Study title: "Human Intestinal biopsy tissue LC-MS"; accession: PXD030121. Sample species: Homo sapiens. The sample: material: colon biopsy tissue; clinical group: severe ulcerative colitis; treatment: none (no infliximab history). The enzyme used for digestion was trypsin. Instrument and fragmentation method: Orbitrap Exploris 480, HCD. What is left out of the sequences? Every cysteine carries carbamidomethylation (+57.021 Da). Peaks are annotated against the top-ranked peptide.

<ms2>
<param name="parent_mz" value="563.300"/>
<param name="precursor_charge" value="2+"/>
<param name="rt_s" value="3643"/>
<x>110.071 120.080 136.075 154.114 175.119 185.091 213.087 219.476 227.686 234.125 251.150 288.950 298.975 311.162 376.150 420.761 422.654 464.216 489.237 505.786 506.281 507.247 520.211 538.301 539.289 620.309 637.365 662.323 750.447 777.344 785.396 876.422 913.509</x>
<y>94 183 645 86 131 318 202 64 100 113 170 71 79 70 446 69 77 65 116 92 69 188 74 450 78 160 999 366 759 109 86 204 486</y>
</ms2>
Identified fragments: 136.075 immonium Y; 175.119 y(1); 185.091 a(2); 213.087 b(2); 376.150 b(3); 489.237 b(4); 505.786 y(8)++; 538.301 y(4); 637.365 y(5); 750.447 y(6); 913.509 y(7)
Ranking:
1. DPYLVSYLR, near certain
Molecular formula: C53H80N12O15
Intensity explained: 64%
Source protein: Caspase recruitment domain-containing protein 8 (CARD8, Q9Y2G2)
Residues: 525-533
Taxon: Homo sapiens